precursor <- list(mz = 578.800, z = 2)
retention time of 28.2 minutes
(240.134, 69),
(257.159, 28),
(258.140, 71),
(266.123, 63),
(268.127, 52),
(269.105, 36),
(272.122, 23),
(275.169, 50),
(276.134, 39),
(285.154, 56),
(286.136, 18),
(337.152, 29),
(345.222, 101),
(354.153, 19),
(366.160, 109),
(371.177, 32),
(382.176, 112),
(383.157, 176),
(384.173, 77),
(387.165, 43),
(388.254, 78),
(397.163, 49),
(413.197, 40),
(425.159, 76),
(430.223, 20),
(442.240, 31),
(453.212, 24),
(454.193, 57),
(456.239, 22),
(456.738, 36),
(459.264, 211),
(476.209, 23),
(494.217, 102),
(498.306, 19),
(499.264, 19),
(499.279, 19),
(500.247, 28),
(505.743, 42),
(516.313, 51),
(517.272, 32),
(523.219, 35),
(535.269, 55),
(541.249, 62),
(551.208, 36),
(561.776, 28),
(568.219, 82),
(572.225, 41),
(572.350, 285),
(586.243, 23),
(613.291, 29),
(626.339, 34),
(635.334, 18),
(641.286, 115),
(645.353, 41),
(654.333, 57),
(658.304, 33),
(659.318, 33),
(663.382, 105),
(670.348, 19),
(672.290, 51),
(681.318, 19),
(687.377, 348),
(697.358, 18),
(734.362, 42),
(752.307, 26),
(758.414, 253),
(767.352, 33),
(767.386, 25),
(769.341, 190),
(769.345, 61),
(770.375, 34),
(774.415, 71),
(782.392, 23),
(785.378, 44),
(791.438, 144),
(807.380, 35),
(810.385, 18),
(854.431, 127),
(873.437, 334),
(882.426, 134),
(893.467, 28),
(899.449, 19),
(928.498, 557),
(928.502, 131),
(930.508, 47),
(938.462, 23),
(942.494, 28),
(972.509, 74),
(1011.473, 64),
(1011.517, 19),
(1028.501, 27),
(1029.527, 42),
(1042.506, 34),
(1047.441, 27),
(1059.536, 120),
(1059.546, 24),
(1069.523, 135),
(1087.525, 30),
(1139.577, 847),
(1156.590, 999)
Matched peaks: y2-H2O 257.159 | y2-NH3 258.140 | y2 275.169 | b3 366.160 | y3 388.254 | int MHQ 397.163 | y7-NH3^2+ 456.239 | b4-H2O 476.209 | b4 494.217 | y4-H2O 498.306 | b8^2+ 505.743 | y4 516.313 | int QFQI 517.272 | int HQFQ 541.249 | a5 613.291 | b5 641.286 | y5 663.382 | b6 769.345 | y6-NH3 774.415 | y6 791.438 | a7 854.431 | b7 882.426 | y7 928.498 | y8-NH3 1042.506 | y8 1059.536 | p 1156.590
First choice: PMHQFQIQK
Est. probability: 99%
Competing matches: none found
Backbone bonds with an ion: 8 of 8 | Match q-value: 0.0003 | Protein: ATP synthase subunit a (atpB, A0A0H3C557) | Taxon: Caulobacter vibrioides | Cleavage: one end was not made by the enzyme

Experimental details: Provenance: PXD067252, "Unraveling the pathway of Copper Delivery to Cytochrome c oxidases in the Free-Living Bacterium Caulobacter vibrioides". The specimen is from Caulobacter vibrioides NA1000. The sample: strain: NA1000; material: whole cells. Proteolysis: trypsin. The spectra were recorded on timsTOF Pro.